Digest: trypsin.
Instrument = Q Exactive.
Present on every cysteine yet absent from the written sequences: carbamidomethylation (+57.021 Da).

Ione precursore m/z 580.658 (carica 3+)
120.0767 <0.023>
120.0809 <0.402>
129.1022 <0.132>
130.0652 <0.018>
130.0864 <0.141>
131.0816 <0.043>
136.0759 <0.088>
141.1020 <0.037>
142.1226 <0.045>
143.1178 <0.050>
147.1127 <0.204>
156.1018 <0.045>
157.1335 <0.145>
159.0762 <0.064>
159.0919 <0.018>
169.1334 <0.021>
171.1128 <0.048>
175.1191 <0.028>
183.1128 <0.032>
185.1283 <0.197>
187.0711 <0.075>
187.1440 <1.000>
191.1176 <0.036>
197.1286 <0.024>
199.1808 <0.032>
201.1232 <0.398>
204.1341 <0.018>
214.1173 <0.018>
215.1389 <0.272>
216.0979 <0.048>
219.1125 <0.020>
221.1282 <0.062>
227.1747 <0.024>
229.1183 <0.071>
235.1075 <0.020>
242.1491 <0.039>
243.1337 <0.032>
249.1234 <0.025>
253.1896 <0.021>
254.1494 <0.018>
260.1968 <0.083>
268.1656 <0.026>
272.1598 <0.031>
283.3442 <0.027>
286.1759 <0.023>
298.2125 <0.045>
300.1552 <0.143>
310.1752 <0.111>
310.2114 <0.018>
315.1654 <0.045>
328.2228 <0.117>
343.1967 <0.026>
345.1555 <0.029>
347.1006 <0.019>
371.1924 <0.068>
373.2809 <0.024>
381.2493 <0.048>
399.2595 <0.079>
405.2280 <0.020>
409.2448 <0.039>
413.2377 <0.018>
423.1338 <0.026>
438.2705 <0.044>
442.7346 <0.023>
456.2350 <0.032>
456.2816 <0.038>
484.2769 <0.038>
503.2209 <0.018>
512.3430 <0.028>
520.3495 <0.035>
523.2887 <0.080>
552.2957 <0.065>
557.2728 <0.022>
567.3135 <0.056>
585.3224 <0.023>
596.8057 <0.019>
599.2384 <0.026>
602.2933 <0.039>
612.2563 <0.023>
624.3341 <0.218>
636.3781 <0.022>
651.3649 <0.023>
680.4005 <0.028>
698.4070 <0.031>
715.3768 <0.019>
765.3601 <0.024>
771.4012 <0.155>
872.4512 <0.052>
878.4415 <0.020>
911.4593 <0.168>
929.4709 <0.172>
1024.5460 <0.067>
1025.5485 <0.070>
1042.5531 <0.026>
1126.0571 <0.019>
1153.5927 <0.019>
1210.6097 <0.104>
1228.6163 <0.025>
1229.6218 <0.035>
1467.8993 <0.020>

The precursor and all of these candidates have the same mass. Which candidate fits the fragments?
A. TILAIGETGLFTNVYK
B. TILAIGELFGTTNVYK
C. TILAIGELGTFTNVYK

C.

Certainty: very high
Identified fragments: F immonium 120.0809; y1-H2O 129.1022; y1-NH3 130.0864; int(GT-CO) 131.0816; Y immonium 136.0759; int(IG-CO) 143.1178; y1 147.1127; int(LA-CO) 157.1335; int(GT) 159.0762; int(IG) 171.1128; int(LA) 185.1283; int(GE) 187.0711; a2 187.1440; b2-H2O 197.1286; int(IL-CO) 199.1808; int(NV) 214.1173; b2 215.1389; int(TN) 216.0979; int(TF-CO) 221.1282; int(IL) 227.1747; int(AIG) 242.1491; int(EL) 243.1337; int(TF) 249.1234; int(LGT-H2O) 254.1494; int(LGT) 272.1598; int(ILA) 298.2125; int(IGE) 300.1552; y2 310.1752; b3-H2O 310.2114; int(TNV) 315.1654; b3 328.2228; int(AIGE) 371.1924; b4-H2O 381.2493; b4 399.2595; y3 409.2448; int(IGEL) 413.2377; y8-H2O^2 456.2350; b5 512.3430; y4 523.2887; y5 624.3341; b7-H2O 680.4005; b7 698.4070; y6 771.4012; y7 872.4512; y8-H2O 911.4593; y8 929.4709; y9-H2O 1024.5460; y9-H2O+i 1025.5485; y9 1042.5531; y10-H2O 1153.5927; y11-H2O 1210.6097; y11 1228.6163; y11+i 1229.6218